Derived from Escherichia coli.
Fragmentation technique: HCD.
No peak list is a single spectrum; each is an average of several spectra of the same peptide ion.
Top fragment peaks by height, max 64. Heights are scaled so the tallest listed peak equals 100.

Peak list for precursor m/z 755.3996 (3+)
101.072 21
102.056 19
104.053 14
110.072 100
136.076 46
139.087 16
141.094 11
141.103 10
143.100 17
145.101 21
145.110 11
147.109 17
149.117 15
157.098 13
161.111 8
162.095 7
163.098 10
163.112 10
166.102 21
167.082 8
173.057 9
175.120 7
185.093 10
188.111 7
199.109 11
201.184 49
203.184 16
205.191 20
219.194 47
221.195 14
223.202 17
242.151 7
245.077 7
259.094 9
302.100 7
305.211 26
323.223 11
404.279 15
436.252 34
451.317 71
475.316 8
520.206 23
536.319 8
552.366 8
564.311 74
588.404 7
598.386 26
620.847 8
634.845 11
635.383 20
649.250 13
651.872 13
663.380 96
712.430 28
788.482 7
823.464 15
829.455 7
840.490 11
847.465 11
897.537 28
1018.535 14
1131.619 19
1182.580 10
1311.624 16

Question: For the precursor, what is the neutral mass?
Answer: 2263.177 Da, calculated as (m/z − 1.00728) × 3.

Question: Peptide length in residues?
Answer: 14 residues in total.

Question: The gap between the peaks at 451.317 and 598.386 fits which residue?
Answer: The step is 147.069; phenylalanine (F) has residue mass 147.068 and matches it.

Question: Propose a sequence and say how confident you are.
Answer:
- (itraq8)-MQVPSYGDELQNFK(itraq8) | almost certain, 99%

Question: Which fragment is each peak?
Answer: y1 451.317, y2 598.386, y3 712.430, y4 840.490, b1 436.252, b2 564.311, b3 663.380, b5 847.465, b8 1182.580, b9 1311.624, y4-NH3 823.464, b5-H2O 829.455, a2 536.319, a3 635.383, int(GDE) 302.100, int(PSYGD) 520.206, int(PSYGDE) 649.250, imm(Q) 101.072, imm(E) 102.056, imm(M) 104.053, imm(Y) 136.076, tag ion 305.211

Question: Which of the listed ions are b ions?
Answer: b1, b2, b3, b5, b8 and b9.

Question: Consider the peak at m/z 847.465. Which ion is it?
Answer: It is b5 at m/z 847.465: the first 5 residues (MQVPS), charge 1+.